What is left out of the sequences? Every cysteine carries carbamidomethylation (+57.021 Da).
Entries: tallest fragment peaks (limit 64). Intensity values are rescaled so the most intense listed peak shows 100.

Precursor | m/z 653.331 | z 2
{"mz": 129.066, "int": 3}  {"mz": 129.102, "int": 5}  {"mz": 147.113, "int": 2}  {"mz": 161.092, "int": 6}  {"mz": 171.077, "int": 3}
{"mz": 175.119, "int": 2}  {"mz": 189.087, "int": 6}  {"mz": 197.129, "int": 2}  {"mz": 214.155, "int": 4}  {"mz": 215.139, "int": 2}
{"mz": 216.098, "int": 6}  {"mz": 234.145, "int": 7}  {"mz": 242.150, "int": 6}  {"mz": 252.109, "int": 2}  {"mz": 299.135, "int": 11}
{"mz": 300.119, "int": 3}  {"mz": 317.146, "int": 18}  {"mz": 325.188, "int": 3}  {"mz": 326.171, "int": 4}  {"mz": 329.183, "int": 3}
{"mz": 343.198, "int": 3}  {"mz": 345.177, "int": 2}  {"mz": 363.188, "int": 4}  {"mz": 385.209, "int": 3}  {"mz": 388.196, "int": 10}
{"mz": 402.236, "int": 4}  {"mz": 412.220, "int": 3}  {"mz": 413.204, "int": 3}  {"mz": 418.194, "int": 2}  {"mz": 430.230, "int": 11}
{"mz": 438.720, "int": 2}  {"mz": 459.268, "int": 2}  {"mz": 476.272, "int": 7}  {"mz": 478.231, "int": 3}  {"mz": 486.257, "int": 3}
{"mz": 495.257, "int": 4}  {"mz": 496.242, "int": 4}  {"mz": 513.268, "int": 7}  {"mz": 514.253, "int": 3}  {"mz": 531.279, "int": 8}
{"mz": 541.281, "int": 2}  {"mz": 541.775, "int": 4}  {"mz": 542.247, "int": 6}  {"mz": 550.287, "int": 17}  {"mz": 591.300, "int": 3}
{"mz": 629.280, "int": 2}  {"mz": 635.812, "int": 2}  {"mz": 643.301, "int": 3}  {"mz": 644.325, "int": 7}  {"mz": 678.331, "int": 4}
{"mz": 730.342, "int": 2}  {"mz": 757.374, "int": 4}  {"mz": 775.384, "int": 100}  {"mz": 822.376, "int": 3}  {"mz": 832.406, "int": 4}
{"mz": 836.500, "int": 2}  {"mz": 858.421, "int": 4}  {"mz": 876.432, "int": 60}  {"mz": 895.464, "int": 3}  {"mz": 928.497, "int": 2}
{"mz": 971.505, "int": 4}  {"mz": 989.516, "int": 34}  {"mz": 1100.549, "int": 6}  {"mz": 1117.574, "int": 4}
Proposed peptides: {"TSQLTPSDLESK": "99%"}
Mods: none
Elemental formula: C54H92N14O23
Calculated monoisotopic mass: 1304.6460 Da
Cleavages seen: 10 of 11
Protein match: Leucine-rich PPR motif-containing protein, mitochondrial (Lrpprc, G3GV47)
Location: 655-666
Fragment annotation: {"775.38": "y7", "876.43": "y8", "989.52": "y9", "317.15": "b3", "550.29": "y10-H2O 2+", "430.23": "b4", "299.14": "b3-H2O", "388.20": "y7 2+", "531.28": "b5", "644.33": "precursor-H2O 2+", "513.27": "b5-H2O", "234.15": "y2", "476.27": "y4", "542.25": "int(PSDLE)", "216.10": "int(SQ)", "189.09": "b2", "161.09": "a2", "1100.55": "y10-NH3", "242.15": "int(QL)", "129.10": "y1-H2O", "678.33": "y6", "757.37": "y7-H2O", "495.26": "y9 2+", "214.16": "int(QL-CO)", "363.19": "y3", "858.42": "y8-H2O", "402.24": "a4", "1117.57": "y10", "971.51": "y9-H2O", "325.19": "int(QLT-H2O)", "412.22": "b4-H2O", "413.20": "b4-NH3", "171.08": "b2-H2O", "300.12": "b3-NH3", "343.20": "int(QLT)", "514.25": "b5-NH3", "329.18": "int(SQL)", "486.26": "y9-H2O 2+", "591.30": "y5", "629.28": "int(PSDLES)", "215.14": "int(LT)", "197.13": "int(LT-H2O)", "438.72": "y8 2+", "345.18": "y3-H2O", "147.11": "y1"}

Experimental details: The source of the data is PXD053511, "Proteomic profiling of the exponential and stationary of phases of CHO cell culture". The origin of the sample is Cricetulus griseus. The sample: strain: CHO-K1GS (non-antibody producing); material: cell pellet; medium: CD FortiCHO with 4 mM L-glutamine; treatment: cycloheximide before harvest; dose: 100 µg/ml for 5 min; time: 96 h (exponential phase). Proteolytic enzyme: trypsin. The instrument in this experiment was Orbitrap Eclipse; ions were fragmented by HCD.